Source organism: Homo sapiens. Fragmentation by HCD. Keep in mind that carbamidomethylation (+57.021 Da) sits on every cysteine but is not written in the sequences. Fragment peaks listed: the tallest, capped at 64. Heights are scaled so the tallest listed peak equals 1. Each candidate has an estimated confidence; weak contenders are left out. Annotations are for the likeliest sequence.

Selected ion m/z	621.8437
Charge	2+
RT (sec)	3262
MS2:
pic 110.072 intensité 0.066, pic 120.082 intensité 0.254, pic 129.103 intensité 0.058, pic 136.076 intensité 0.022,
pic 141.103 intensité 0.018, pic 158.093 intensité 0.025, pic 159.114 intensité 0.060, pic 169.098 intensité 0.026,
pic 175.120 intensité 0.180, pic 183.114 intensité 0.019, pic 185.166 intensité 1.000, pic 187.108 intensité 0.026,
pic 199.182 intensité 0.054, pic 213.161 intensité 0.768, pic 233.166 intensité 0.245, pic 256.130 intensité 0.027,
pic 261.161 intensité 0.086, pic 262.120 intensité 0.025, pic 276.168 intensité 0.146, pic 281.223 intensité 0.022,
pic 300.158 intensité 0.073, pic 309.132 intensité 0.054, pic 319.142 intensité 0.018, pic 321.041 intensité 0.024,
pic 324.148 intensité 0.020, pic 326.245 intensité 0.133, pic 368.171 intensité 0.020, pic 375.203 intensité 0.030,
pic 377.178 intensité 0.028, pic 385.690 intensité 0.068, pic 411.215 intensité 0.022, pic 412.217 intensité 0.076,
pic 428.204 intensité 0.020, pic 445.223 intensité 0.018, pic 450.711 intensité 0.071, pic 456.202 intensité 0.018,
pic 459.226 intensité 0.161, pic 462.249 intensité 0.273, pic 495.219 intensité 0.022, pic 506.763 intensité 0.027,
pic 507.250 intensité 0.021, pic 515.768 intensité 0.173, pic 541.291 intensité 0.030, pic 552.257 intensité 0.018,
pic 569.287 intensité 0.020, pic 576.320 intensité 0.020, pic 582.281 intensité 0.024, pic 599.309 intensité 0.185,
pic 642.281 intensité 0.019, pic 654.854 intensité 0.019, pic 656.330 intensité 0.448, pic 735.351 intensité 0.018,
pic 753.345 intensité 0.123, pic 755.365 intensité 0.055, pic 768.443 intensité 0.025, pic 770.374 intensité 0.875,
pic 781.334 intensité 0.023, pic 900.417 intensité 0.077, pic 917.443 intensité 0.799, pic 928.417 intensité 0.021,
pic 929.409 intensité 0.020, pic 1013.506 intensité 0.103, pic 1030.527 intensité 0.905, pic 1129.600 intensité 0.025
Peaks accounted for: immonium H (110.072), immonium F (120.082), y1-NH3 (158.093), y1 (175.120), a2 (185.166), b2 (213.161), internal LF-CO (233.166), internal LF (261.161), internal FN (262.120), y2 (276.168), internal NGH (309.132), internal FNG (319.142), internal HW (324.148), b3 (326.245), internal LFN (375.203), y6-NH3²⁺ (377.178), y6²⁺ (385.690), y3-NH3 (445.223), y7-NH3²⁺ (450.711), internal FNGH (456.202), y7²⁺ (459.226), y3 (462.249), y8-H2O²⁺ (506.763), y8-NH3²⁺ (507.250), y8²⁺ (515.768), y4-NH3 (582.281), y4 (599.309), y5 (656.330), y6-NH3 (753.345), y6 (770.374), y7-NH3 (900.417), y7 (917.443), y8-NH3 (1013.506), y8 (1030.527), y9 (1129.600)
Peptide: LVLFNGHWTR 0.99
PTMs: none | Monoisotopic mass: 1241.6669 Da | Bonds covered: 9 of 9 | Protein: Calpain-8 (CAPN8, A6NHC0) | Position in protein: 358-367 | Species: Homo sapiens | Precursor neutral mass: 1241.673 Da | Order taken from the database: none